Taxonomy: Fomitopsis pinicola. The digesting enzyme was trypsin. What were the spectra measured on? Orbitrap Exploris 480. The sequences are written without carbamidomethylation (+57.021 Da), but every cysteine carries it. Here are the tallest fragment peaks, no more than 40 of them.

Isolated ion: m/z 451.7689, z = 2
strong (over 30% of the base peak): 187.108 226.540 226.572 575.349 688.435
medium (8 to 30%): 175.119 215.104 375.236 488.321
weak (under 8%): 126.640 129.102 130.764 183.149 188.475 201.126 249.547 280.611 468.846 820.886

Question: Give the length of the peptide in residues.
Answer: 8 residues long.

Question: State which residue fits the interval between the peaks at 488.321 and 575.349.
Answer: They sit 87.028 apart, and that matches serine (S) (residue mass 87.032).

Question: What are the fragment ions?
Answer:
  175.119 y1
  187.108 a2
  201.126 internal LS
  215.104 b2
  375.236 y3
  488.321 y4
  575.349 y5
  688.435 y6

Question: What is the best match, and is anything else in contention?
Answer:
* DVLSLVTR - 99%

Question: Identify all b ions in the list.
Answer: b2.

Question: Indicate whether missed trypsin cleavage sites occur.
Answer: Count: 0.

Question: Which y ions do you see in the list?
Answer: y1, y3, y4, y5 and y6.

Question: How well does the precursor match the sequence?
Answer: Referenced to the computed m/z of 451.7689, the error is 0.0 ppm.